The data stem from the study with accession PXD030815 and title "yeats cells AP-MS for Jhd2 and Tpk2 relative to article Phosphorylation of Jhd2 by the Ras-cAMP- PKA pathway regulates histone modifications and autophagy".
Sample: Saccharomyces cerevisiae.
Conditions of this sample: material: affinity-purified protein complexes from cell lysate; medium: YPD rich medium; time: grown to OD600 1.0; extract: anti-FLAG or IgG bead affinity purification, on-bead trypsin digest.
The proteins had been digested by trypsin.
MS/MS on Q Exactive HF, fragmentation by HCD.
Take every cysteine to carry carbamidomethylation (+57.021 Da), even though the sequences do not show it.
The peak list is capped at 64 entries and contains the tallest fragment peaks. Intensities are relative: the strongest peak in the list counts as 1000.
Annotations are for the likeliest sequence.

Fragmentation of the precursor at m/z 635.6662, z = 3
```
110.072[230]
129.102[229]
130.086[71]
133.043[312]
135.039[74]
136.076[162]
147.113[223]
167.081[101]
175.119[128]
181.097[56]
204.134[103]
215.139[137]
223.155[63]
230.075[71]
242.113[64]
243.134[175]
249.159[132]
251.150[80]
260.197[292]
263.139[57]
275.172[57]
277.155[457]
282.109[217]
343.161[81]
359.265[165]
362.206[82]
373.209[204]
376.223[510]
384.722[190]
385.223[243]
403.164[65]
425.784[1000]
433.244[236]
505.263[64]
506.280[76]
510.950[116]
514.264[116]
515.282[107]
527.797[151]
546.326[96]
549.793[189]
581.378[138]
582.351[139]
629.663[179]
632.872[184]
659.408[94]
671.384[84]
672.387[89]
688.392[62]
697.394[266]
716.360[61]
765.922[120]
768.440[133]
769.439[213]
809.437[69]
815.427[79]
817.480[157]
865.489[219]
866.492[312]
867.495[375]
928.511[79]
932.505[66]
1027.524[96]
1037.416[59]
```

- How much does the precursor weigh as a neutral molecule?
  It is 1903.977 Da, since (m/z − 1.00728) × 3 gives that value.

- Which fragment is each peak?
  175.119: y1 +R
581.378: y5
425.784: y7^2+ +LR
582.351: y10^2+ +PTD
632.872: y11^2+ +T
697.394: y12^2+ +E
765.922: y13^2+ +H
809.437: y14^2+ +S
688.392: y12-H2O^2+
1037.416: b10-H2O
629.663: parent-H2O^3+
385.223: DLR internal
110.072: imm H

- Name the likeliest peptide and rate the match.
  ESASHETPTDLRPVIPR, probability 99%

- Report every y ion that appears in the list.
  y1, y5, y7, y10, y11, y12, y13 and y14.

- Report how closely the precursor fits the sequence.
  Taking 635.6657 as the calculated m/z, the error equals +0.8 ppm.

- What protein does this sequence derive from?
  Protein EAP1 (EAP1, P36041), residues 262 to 278.

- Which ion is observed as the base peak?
  The m/z 425.784 peak is y7^2+, meaning the last 7 residues (LRPVIPR), charge 2+.